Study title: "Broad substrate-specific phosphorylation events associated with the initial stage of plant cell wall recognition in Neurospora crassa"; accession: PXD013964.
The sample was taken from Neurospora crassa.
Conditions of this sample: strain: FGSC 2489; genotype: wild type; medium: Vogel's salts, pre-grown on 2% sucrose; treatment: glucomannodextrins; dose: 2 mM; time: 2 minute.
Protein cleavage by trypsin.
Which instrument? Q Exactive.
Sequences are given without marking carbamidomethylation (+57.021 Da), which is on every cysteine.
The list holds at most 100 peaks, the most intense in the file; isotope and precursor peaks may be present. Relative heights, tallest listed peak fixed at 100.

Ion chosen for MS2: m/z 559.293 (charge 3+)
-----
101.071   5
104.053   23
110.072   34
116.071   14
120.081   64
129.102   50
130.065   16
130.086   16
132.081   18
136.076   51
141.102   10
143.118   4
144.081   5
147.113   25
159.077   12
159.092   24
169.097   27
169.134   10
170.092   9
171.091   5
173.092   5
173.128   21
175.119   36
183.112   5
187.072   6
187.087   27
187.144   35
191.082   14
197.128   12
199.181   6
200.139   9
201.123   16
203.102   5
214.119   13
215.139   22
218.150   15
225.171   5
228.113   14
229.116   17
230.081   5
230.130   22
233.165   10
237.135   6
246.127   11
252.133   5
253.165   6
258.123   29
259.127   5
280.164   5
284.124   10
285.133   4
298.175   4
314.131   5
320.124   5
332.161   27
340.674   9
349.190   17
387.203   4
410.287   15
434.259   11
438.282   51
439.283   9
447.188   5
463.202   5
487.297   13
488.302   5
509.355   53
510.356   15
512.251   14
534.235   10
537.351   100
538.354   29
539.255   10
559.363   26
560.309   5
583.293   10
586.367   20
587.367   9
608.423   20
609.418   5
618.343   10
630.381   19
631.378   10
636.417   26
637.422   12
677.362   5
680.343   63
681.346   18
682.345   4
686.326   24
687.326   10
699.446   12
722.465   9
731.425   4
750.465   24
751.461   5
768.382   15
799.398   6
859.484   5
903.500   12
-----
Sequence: RLPAVVNMDPAYMAK (firm)
Mods: none; Elemental formula: C74H122N20O20S2; Bonds covered: 10 of 14; Protein's organism: Neurospora crassa; Residues the ladder does not order: R1-A4, M8-D9
Labelled peaks: [(537.351, "b5"), (680.343, "y6"), (509.355, "a5"), (438.282, "b4"), (136.076, "Imm-Y"), (129.102, "y1-H2O"), (175.119, "b3-H2O²⁺"), (538.354, "b5 isotope"), (332.161, "y3-NH3"), (636.417, "b6"), (147.113, "y1"), (750.465, "b7"), (104.053, "Imm-M"), (608.423, "a6"), (681.346, "y6 isotope"), (349.190, "y3"), (130.086, "y1-NH3"), (201.123, "y2-NH3"), (218.150, "y2"), (510.356, "a5 isotope"), (410.287, "a4"), (512.251, "y4"), (637.422, "b6 isotope"), (534.235, "int(PAYMA)"), (284.124, "int(DPA)"), (583.293, "y5"), (200.139, "y2-H2O"), (439.283, "b4 isotope"), (340.674, "y6²⁺"), (722.465, "a7"), (253.165, "b2-NH3"), (447.188, "int(DPAY)"), (463.202, "int(PAYM)"), (682.345, "y6 2nd isotope")]